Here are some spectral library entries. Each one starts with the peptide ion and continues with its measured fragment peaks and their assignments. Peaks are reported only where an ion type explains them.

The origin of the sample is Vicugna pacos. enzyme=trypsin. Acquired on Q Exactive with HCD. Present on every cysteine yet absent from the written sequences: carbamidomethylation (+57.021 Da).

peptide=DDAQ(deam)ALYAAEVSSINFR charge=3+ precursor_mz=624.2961
- 136.075 99 "imm Y"
- 143.081 14 "int(AA)"
- 158.092 28 "y1-NH3"
- 173.092 21 "int(AQ(deam)-CO)"
- 173.128 27 "int(SI-CO)"
- 175.119 100 "y1"
- 183.113 19 "int(SI-H2O)"
- 187.071 14 "int(DA)"
- 187.108 7 "int(VS)"
- 201.086 43 "int(AQ(deam))"
- 201.123 23 "int(SI)"
- 203.066 20 "a2"
- 231.061 38 "b2"
- 235.105 7 "int(YA)"
- 249.159 16 "int(LY-CO)"
- 272.122 25 "int(AQ(deam)A)"
- 277.153 7 "int(LY)"
- 302.097 19 "b3"
- 305.160 7 "y2-NH3"
- 316.115 7 "int(DAQ(deam))"
- 322.186 7 "y2"
- 348.191 7 "int(ALY)"
- 419.205 14 "y3-NH3"
- 436.228 16 "y3"
- 502.178 16 "b5"
- 549.313 20 "y4"
- 615.258 8 "b6"
- 636.346 34 "y5"
- 723.376 78 "y6"
- 822.447 40 "y7"
- 951.489 21 "y8"
- 1022.526 14 "y9"
- 1093.561 14 "y10"
Match confidence: 95%